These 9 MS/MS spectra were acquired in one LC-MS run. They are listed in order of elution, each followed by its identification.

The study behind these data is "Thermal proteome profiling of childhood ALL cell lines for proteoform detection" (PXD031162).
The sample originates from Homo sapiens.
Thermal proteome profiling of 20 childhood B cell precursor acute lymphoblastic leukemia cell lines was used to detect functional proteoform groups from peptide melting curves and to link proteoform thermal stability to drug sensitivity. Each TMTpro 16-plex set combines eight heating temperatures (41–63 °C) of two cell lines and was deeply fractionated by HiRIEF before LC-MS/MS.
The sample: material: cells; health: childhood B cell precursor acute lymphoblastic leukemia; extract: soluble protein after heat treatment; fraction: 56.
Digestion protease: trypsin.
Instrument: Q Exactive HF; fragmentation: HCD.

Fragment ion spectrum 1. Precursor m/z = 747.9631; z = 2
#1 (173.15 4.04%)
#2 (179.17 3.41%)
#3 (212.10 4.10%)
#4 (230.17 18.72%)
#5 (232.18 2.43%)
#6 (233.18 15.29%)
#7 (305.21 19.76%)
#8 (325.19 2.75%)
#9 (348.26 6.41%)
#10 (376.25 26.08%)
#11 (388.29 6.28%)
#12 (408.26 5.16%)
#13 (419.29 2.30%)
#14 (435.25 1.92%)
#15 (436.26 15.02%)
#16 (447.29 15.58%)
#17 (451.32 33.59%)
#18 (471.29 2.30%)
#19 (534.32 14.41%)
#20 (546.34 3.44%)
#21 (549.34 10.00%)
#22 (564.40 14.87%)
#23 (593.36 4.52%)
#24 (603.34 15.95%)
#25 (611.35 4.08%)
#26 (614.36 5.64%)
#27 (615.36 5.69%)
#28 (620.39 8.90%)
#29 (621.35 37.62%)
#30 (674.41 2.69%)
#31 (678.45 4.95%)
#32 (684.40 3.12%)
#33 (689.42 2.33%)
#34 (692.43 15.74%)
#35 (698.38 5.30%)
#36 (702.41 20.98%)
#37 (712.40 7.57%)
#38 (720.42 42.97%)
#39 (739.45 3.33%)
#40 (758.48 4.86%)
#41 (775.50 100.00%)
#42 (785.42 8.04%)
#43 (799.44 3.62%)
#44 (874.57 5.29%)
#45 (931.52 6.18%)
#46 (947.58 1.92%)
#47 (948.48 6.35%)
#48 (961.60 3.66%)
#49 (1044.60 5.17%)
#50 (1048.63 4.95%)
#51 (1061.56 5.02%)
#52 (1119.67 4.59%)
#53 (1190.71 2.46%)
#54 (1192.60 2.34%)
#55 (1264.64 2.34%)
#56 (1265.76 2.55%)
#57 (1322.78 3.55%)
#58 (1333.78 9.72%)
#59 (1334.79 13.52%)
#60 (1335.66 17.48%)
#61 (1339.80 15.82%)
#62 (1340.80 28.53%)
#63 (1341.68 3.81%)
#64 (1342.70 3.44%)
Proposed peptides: {"(+304.21)-AASSVPNLK(+304.21)": "99%"}
Elemental formula: C54[13C]14H117N13[15N]4O19
Calculated monoisotopic mass: 1493.9063 Da
Protein match: Microtubule-associated protein 1S (MAP1S, Q66K74)
Order not fixed by the main ion series: none
Peak identities:
212.10,int PN
305.21,tag ion
325.19,int PNL
348.26,a1
376.25,b1
419.29,a2
447.29,b2
451.32,y1
534.32,b3
564.40,y2
593.36,a4
603.34,b4-H2O
621.35,b4
678.45,y3
692.43,a5
702.41,b5-H2O
720.42,b5
739.45,precursor-NH3++
758.48,y4-NH3
775.50,y4
874.57,y5
931.52,b7
961.60,y6
1044.60,b8
1048.63,y7
1119.67,y8
Further peaks fit a co-eluting peptide: (+304.21)-MLYSSC(+57.02)K(+304.21), 2+, precursor 748.91. Ions: b2 549.34, y2 611.35, y3 698.38, b3 712.40, y4 785.42, b4 799.44, y5 948.48, y6 1061.56

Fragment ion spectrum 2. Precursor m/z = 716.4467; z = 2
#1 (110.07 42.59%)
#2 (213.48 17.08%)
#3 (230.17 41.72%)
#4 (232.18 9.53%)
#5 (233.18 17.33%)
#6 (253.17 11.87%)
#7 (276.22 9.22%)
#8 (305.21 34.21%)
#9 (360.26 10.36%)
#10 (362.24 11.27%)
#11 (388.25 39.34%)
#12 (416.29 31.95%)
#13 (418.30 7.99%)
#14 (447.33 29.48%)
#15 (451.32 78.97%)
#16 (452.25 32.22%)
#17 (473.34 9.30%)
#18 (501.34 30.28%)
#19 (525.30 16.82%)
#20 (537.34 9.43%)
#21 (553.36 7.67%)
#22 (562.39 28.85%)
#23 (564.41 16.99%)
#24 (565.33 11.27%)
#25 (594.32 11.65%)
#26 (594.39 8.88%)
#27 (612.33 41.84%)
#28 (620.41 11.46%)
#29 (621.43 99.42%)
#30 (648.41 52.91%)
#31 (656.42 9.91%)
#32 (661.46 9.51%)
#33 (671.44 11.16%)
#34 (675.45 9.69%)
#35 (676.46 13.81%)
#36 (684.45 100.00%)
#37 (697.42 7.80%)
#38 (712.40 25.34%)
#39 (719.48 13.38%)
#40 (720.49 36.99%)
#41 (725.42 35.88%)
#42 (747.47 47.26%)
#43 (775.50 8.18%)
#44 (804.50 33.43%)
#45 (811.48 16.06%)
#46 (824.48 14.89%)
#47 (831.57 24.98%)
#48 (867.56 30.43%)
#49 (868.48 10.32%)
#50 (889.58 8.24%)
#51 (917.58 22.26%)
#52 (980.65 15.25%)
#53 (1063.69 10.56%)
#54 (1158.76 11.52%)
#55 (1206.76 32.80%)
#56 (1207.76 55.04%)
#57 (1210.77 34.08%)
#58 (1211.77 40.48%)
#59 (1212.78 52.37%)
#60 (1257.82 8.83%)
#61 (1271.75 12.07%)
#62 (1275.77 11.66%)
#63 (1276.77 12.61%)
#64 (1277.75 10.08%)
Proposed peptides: {"(+304.21)-M(+15.99)IFVGIK(+304.21)": "99%"}
Elemental formula: C55[13C]14H116N10[15N]4O15S
Calculated monoisotopic mass: 1430.8816 Da
Protein match: Cytochrome c (CYCS, P99999)
Order not fixed by the main ion series: none
Peak identities:
305.21,tag ion
451.32,y1
452.25,b1
501.34,b2-CH4SO
537.34,a2
564.41,y2
565.33,b2
621.43,y3
648.41,b3-CH4SO
684.45,precursor-CH4SO++
712.40,b3
720.49,y4
747.47,b4-CH4SO
804.50,b5-CH4SO
811.48,b4
867.56,y5
868.48,b5
917.58,b6-CH4SO
980.65,y6

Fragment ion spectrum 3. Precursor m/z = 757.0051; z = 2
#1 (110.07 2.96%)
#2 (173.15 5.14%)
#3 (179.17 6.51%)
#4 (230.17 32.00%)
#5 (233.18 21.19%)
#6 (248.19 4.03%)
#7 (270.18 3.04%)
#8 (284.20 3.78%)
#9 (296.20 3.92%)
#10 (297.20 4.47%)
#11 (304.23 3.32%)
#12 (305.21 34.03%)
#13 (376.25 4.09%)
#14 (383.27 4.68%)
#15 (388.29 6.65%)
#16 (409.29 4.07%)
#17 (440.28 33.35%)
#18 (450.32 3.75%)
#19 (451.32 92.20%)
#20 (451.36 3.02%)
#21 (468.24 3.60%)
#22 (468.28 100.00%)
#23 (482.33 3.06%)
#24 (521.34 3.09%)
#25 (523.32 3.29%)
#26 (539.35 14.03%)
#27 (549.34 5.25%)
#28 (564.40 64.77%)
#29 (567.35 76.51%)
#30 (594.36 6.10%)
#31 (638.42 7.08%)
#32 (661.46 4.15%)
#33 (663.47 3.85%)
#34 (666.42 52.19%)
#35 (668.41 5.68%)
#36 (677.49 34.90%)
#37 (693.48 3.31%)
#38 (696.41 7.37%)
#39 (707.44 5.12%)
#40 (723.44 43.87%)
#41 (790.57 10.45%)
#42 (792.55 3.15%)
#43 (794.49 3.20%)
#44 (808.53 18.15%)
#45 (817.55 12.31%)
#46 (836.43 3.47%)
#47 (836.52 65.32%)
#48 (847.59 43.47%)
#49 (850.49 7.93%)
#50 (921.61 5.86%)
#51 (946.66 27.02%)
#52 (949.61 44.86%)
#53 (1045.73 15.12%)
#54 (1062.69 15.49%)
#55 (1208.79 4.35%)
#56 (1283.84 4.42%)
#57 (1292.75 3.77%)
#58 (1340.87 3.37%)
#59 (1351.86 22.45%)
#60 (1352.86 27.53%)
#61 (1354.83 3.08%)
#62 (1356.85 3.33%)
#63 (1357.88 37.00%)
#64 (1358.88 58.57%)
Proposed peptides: {"(+304.21)-YVVGLIIK(+304.21)": "99%"}
Elemental formula: C61[13C]14H127N11[15N]4O16
Calculated monoisotopic mass: 1511.9936 Da
Protein match: Exportin-1 (XPO1, O14980)
Order not fixed by the main ion series: none
Peak identities:
270.18,int VGL
284.20,int GLI
305.21,tag ion
383.27,int VGLI
440.28,a1
451.32,y1
468.28,b1
539.35,a2
549.34,b2-H2O
564.40,y2
567.35,b2
638.42,a3
666.42,b3
677.49,y3
723.44,b4
790.57,y4
808.53,a5
836.52,b5
847.59,y5
921.61,a6
946.66,y6
949.61,b6
1045.73,y7
1062.69,b7

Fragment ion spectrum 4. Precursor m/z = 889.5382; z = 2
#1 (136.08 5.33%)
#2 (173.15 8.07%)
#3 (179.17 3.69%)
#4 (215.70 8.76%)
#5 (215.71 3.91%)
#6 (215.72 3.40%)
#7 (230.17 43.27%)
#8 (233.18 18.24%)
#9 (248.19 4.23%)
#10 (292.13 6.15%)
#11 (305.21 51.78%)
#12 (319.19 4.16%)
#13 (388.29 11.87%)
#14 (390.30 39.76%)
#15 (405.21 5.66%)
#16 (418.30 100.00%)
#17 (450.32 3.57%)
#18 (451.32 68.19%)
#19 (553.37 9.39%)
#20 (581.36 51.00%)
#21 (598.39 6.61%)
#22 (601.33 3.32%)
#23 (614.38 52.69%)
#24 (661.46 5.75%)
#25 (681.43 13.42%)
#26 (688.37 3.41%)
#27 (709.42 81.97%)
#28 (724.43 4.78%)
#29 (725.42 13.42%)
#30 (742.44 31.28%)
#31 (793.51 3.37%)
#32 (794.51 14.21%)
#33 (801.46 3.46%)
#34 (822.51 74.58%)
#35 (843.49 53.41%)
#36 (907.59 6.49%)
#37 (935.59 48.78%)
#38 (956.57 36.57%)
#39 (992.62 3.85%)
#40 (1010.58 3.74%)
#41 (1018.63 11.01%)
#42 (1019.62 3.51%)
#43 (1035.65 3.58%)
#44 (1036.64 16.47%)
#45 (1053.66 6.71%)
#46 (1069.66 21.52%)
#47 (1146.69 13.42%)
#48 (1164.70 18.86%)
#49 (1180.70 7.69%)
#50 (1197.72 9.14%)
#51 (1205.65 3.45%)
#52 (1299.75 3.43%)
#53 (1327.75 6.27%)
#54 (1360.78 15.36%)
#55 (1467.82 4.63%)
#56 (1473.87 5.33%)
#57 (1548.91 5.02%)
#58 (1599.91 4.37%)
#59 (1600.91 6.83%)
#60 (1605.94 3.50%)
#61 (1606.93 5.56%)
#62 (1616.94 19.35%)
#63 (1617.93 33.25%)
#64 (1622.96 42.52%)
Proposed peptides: {"(+304.21)-LYQLLTQYK(+304.21)": "99%"}
Elemental formula: C72[13C]14H138N14[15N]4O21
Calculated monoisotopic mass: 1777.0635 Da
Protein match: Regulator of microtubule dynamics protein 1 (RMDN1, Q96DB5)
Order not fixed by the main ion series: none
Peak identities:
136.08,imm. Y
292.13,int YQ
305.21,tag ion
390.30,a1
405.21,int YQL
418.30,b1
451.32,y1
553.37,a2
581.36,b2
614.38,y2
681.43,a3
709.42,b3
724.43,y3-H2O
725.42,y3-NH3
742.44,y3
794.51,a4
822.51,b4
843.49,y4
907.59,a5
935.59,b5
956.57,y5
1018.63,b6-H2O
1036.64,b6
1069.66,y6
1146.69,b7-H2O
1164.70,b7
1180.70,y7-NH3
1197.72,y7
1327.75,b8
1360.78,y8

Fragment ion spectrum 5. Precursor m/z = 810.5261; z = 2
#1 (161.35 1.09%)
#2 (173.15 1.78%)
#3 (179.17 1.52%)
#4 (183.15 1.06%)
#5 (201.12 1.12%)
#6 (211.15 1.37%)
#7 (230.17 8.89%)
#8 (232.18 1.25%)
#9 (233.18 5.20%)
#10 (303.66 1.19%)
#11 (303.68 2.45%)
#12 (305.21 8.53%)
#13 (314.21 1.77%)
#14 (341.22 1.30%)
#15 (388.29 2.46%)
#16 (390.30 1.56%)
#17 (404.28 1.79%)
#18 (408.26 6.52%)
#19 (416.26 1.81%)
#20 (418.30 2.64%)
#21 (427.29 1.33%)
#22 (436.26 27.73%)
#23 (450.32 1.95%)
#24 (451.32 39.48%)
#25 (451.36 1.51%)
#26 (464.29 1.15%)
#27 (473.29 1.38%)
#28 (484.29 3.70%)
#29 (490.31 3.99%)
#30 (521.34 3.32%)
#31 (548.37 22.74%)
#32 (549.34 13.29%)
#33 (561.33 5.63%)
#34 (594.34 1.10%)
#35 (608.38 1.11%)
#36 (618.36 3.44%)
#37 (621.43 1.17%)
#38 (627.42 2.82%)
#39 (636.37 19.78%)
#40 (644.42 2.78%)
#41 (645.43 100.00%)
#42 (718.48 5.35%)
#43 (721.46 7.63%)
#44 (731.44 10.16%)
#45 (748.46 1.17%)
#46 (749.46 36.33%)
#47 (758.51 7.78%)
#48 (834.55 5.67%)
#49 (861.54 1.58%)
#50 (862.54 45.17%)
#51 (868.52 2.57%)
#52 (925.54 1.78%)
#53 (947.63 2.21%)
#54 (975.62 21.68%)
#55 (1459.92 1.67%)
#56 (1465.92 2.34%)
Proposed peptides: {"(+304.21)-MISLIIPPK(+304.21)": "99%"}
Elemental formula: C64[13C]14H136N12[15N]4O17S
Calculated monoisotopic mass: 1619.0341 Da
Protein match: Eukaryotic peptide chain release factor subunit 1 (ETF1, P62495)
Order not fixed by the main ion series: none
Peak identities:
183.15,int IP-CO
201.12,int IS
211.15,int IP
305.21,tag ion
314.21,int ISL
408.26,a1
427.29,int ISLI
436.26,b1
451.32,y1
521.34,a2
548.37,y2
549.34,b2
608.38,a3
618.36,b3-H2O
627.42,y3-H2O
636.37,b3
645.43,y3
721.46,a4
731.44,b4-H2O
749.46,b4
758.51,y4
834.55,a5
862.54,b5
947.63,a6
975.62,b6

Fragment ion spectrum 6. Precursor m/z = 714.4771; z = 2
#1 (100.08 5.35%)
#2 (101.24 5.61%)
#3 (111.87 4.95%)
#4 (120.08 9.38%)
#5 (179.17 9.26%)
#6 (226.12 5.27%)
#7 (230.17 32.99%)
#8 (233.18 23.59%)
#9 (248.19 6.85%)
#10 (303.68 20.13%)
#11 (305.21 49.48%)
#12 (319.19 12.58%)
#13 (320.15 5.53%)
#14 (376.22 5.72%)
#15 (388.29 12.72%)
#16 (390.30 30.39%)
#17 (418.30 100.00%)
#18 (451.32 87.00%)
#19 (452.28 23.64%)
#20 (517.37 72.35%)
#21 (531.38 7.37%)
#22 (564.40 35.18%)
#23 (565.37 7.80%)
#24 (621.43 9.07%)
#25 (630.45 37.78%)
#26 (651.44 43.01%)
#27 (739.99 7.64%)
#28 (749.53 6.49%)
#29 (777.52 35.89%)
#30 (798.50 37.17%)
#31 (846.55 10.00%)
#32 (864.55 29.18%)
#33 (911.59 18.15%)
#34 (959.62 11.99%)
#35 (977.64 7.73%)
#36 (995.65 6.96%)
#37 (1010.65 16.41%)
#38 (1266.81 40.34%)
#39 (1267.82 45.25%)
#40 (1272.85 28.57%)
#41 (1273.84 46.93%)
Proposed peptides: {"(+304.21)-LVLFSLK(+304.21)": "99%"}
Elemental formula: C57[13C]14H120N10[15N]4O15
Calculated monoisotopic mass: 1426.9409 Da
Protein match: BLOC-2 complex member HPS3 (HPS3, Q969F9)
Order not fixed by the main ion series: none
Peak identities:
120.08,imm. F
305.21,tag ion
390.30,a1
418.30,b1
451.32,y1
517.37,b2
564.40,y2
630.45,b3
651.44,y3
749.53,a4
777.52,b4
798.50,y4
846.55,b5-H2O
864.55,b5
911.59,y5
959.62,b6-H2O
977.64,b6
1010.65,y6

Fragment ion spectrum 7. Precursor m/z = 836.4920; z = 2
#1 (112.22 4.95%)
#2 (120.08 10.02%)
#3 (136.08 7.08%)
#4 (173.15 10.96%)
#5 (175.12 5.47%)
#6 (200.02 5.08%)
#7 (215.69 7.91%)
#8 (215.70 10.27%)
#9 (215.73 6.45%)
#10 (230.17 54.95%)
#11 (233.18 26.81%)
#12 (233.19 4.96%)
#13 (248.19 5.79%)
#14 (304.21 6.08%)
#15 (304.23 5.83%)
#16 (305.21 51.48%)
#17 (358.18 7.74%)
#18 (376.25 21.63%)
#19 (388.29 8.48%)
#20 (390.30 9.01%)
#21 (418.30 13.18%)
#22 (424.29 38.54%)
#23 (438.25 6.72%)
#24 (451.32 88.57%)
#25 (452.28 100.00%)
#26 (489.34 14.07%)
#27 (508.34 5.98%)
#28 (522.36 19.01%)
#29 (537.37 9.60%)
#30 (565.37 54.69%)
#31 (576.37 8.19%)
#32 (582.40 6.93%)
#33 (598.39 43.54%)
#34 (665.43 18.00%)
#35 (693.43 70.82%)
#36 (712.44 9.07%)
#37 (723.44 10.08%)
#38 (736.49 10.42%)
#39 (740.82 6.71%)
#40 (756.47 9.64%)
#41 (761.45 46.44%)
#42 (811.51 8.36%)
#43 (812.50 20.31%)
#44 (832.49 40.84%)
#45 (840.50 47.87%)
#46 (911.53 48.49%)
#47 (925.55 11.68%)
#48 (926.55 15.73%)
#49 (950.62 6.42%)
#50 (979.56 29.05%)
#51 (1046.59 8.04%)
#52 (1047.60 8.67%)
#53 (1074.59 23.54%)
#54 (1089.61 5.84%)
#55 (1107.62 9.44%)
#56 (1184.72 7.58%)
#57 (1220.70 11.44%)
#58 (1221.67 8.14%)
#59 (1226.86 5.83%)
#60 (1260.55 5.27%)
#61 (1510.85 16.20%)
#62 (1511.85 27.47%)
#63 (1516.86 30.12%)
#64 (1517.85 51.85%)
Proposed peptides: {"(+304.21)-FLQFAYFK(+304.21)": "99%"}
Elemental formula: C72[13C]14H124N12[15N]4O17
Calculated monoisotopic mass: 1670.9681 Da
Protein match: Cartilage-associated protein (CRTAP, O75718)
Order not fixed by the main ion series: none
Peak identities:
120.08,imm. F
136.08,imm. Y
305.21,tag ion
424.29,a1
451.32,y1
452.28,b1
537.37,a2
565.37,b2
598.39,y2
665.43,a3
693.43,b3
761.45,y3
812.50,a4
832.49,y4
840.50,b4
911.53,b5
979.56,y5
1074.59,b6
1107.62,y6
1220.70,y7
1221.67,b7

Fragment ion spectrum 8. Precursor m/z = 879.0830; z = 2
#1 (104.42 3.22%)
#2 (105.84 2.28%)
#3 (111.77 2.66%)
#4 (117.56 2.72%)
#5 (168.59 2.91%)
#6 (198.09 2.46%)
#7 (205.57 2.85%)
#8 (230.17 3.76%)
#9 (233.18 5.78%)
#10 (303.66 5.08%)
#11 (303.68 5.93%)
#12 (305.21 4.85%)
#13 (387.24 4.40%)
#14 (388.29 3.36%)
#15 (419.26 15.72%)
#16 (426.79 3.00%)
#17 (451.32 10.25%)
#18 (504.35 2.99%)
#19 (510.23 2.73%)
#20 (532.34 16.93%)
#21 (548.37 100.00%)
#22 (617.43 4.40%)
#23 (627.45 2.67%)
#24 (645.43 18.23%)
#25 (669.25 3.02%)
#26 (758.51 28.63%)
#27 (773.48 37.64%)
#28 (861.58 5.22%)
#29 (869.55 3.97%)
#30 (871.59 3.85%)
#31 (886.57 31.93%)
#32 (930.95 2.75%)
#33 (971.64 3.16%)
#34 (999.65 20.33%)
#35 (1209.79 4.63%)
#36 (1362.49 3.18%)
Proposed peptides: {"(+304.21)-NLLQLLPIPK(+304.21)": "99%"}
Elemental formula: C71[13C]14H147N15[15N]4O19
Calculated monoisotopic mass: 1756.1472 Da
Protein match: Ligand-dependent nuclear receptor-interacting factor 1 (LRIF1, Q5T3J3)
Order not fixed by the main ion series: P7-I8
Peak identities:
305.21,tag ion
419.26,b1
451.32,y1
504.35,a2
532.34,b2
548.37,y2
617.43,a3
645.43,b3
758.51,y4
773.48,b4
869.55,b5-NH3
871.59,y5
886.57,b5
999.65,b6
1209.79,b8

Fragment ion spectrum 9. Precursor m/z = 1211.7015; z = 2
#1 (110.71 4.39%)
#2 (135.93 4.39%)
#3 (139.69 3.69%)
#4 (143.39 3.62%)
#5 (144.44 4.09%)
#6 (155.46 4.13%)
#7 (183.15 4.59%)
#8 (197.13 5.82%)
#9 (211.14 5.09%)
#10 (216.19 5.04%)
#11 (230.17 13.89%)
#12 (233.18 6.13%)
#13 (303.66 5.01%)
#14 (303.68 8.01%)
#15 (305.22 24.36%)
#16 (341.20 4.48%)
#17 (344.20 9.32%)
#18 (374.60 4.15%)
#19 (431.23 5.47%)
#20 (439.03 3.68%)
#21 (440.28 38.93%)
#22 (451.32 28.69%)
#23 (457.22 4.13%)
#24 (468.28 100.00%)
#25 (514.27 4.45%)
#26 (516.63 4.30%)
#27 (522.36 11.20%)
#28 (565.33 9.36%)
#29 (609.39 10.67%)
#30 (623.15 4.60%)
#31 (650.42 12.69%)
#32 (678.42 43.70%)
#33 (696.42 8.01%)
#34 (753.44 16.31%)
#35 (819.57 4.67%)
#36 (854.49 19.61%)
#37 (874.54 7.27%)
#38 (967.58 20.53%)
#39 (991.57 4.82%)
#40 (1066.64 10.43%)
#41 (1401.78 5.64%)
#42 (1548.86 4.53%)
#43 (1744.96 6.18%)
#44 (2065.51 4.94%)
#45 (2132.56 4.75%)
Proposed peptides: {"(+304.21)-YPLPVFSTFVLTGSSAK(+304.21)": "99%"}
Elemental formula: C103[13C]14H182N20[15N]4O30
Calculated monoisotopic mass: 2421.3805 Da
Protein match: DENN domain-containing protein 4C (DENND4C, Q5VZ89)
Order not fixed by the main ion series: P4-V5, S7-F9
Peak identities:
183.15,int PL-CO
197.13,int PV
211.14,int PL
305.22,tag ion
344.20,int PVF
431.23,int PVFS
440.28,a1
451.32,y1
468.28,b1
522.36,y2
565.33,b2
609.39,y3
650.42,a3
678.42,b3
696.42,y4
753.44,y5
854.49,y6
874.54,b5
967.58,y7
1066.64,y8
1401.78,y11
1548.86,y12